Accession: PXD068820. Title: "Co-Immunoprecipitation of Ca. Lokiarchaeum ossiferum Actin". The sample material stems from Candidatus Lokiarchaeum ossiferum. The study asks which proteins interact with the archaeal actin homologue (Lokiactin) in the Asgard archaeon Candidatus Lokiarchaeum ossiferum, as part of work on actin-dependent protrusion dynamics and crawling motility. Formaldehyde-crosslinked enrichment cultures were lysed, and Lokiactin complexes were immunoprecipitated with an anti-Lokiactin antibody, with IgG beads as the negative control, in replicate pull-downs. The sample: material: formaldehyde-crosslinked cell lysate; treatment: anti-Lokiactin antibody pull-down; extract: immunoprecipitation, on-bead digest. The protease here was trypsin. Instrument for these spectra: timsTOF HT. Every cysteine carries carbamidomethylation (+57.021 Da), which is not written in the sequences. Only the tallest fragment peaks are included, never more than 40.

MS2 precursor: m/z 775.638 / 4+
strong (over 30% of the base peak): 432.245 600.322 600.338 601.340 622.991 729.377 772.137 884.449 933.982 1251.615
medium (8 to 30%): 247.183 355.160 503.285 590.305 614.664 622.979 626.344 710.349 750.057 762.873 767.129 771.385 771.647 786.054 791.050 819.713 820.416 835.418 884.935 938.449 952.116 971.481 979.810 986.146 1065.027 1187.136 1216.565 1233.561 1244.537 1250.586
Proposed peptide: GKLPTQDRETVDLNAEVFDNQEPAGEVK 0.90
Molecular formula: C132H211N37O49 | Explained intensity: 49% | Cleavages seen: 8 of 27 | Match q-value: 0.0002 | Protein match: Gelsolin-like domain-containing protein (NEF87_004102, A0ABY6HY72) | Taxon: Candidatus Lokiarchaeum | Residues whose order the peaks leave open: G1-E16, F18-D19, N20-Q21, G25-E26, V27-K28
Marked peaks: y4 = 432.245 | y5 = 503.285 | y6 = 600.338 | y7 = 729.377 | y9 = 971.481 | y11 = 1233.561 | b16 2+ = 884.449 | b17 2+ = 933.982 | b17 3+ = 622.991 | b19 2+ = 1065.027 | b19 3+ = 710.349 | b21 3+ = 791.050 | b22 2+ = 1250.586 | b26 3+ = 952.116 | y11-NH3 = 1216.565 | prec-NH3 4+ = 771.385 | internal QEP = 355.160